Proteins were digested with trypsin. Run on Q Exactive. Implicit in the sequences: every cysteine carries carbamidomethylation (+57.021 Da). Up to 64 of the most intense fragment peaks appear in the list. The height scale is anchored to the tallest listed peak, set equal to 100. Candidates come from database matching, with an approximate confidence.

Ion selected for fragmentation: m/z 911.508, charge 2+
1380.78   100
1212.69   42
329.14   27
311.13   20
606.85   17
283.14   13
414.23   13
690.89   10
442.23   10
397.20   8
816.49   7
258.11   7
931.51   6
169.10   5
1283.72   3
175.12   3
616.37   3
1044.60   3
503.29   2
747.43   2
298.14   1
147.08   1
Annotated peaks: none made
Suggested sequence: unknown
Precursor neutral mass: 1821.001 Da